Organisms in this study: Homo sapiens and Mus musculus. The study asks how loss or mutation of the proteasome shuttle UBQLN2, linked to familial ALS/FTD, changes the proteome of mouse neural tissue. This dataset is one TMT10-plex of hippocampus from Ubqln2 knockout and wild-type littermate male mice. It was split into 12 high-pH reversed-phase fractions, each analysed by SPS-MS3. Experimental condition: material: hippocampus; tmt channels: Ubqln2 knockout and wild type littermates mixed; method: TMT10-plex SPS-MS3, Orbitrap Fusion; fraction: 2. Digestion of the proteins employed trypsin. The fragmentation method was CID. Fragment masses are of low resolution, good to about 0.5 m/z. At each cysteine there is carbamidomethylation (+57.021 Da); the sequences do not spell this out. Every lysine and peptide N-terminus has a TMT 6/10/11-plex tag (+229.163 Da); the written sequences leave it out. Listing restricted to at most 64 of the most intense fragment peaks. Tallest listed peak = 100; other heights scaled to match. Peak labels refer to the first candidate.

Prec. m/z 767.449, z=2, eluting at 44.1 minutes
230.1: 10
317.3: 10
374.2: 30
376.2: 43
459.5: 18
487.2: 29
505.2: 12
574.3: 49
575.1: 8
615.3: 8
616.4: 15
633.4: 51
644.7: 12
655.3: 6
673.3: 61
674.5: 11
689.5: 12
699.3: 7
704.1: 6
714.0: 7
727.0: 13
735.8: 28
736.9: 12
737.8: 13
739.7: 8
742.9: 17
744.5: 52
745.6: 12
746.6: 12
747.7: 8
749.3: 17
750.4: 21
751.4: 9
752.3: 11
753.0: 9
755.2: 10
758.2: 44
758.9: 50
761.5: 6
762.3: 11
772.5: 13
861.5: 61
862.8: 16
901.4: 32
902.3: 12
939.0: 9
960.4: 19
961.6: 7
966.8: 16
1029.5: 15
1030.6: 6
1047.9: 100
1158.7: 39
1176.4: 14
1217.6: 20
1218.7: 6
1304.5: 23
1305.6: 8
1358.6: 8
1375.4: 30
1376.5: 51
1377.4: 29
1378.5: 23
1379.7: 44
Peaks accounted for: 374.2 b2; 376.2 y1; 487.2 b3; 505.2 y2; 574.3 b4; 575.1 b4 isotope; 615.3 y3-18; 616.4 y3-17; 633.4 y3; 655.3 b5-18; 673.3 b5; 758.9 prec-18^2; 762.3 y4; 772.5 b6; 861.5 y5; 901.4 b7; 902.3 b7 isotope; 960.4 y6; 961.6 y6 isotope; 1029.5 b8; 1217.6 y9; 1218.7 y9 isotope
First choice: SGISVVEQEK, uncertain; alternatively SGLSVVEQEK, uncertain
These differ only by I and L, which have the same mass.